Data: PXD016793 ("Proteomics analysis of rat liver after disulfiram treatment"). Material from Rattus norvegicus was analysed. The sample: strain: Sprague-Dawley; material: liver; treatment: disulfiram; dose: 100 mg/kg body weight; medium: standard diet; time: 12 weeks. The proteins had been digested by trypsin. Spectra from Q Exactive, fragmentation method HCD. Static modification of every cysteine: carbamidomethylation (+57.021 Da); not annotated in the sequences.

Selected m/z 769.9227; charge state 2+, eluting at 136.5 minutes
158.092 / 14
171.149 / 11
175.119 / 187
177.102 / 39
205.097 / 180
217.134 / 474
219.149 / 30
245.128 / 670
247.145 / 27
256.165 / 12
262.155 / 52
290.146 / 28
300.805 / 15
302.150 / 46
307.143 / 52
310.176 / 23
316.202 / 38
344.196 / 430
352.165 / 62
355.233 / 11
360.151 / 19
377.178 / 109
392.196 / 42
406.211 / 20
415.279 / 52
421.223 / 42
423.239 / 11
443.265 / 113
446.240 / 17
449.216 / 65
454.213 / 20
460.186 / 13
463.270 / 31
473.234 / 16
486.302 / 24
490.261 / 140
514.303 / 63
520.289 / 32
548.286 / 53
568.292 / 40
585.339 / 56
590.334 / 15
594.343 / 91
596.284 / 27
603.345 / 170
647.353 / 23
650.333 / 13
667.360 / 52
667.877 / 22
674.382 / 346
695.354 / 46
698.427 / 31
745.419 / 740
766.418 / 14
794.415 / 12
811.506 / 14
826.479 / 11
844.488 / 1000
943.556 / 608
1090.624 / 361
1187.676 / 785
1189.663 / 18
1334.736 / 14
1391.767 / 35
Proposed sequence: FGFPFVVAALLSDR
ID confidence: 99%
Elemental formula: C75H111N17O18
Mass error: +1.0 ppm
Bond coverage: 13 of 13
Protein match: 2-oxo-4-hydroxy-4-carboxy-5-ureidoimidazoline decarboxylase (Urad, M0RCU5)
Taxon: Rattus norvegicus
Measured neutral mass: 1537.831 Da
Order not shown by the fragments: none
Matched peaks: {"y8": 844.488, "y11": 1187.676, "y7": 745.419, "internal-FP": 245.128, "y9": 943.556, "internal-FP-28": 217.134, "internal-PFV": 344.196, "y10": 1090.624, "y6": 674.382, "y1": 175.119, "b2": 205.097, "y5": 603.345, "y4": 490.261, "internal-PFVV": 443.265, "y3": 377.178, "y11^2": 594.343, "b4": 449.216, "internal-PFVVA": 514.303, "b3": 352.165, "y5-18": 585.339, "a6": 667.360, "internal-GFP": 302.150, "b6": 695.354, "internal-FPF": 392.196, "a4": 421.223, "a5": 568.292, "a2": 177.102, "y13": 1391.767, "internal-FV-28": 219.149, "y2": 290.146, "b5": 596.284, "internal-FV": 247.145, "y12^2": 667.877, "y3-17": 360.151, "y4-17": 473.234, "y12": 1334.736, "y1-17": 158.092, "internal-AAL": 256.165, "b7": 794.415, "internal-VAAL": 355.233, "y8-18": 826.479}